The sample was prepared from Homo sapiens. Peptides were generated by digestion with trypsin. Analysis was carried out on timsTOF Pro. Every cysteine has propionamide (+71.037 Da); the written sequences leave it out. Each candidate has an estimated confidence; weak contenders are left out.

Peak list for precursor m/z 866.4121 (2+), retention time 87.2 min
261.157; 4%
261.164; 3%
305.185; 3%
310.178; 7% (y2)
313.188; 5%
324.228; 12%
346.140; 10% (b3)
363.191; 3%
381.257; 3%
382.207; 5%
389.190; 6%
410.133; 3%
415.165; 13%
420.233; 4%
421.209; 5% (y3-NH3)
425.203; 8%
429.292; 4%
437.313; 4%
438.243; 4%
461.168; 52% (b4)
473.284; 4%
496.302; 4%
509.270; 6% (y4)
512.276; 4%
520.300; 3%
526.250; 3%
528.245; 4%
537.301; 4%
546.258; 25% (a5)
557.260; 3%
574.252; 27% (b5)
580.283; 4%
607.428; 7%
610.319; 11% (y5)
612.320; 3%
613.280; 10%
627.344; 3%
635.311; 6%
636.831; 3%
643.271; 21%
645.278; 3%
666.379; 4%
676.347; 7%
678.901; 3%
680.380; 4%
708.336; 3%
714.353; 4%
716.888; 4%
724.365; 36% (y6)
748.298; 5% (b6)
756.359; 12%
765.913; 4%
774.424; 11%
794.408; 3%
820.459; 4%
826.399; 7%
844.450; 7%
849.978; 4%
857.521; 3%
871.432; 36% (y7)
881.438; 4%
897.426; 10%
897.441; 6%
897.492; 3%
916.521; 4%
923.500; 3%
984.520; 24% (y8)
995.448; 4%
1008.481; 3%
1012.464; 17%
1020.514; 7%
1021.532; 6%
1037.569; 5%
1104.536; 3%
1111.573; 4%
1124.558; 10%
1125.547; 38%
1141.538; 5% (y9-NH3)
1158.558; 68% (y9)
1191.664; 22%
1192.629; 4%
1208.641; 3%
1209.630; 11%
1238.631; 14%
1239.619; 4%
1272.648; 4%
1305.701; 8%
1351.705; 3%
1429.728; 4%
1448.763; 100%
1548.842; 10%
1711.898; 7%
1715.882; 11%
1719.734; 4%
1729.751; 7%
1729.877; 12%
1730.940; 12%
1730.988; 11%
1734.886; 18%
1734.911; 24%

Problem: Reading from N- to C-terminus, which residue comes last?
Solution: K, that is, lysine.

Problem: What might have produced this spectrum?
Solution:
1) [-17.0265]-QYADICLFNTAQYK - 99%

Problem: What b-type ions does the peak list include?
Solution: b3, b4, b5 and b6.

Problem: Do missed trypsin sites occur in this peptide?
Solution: Zero.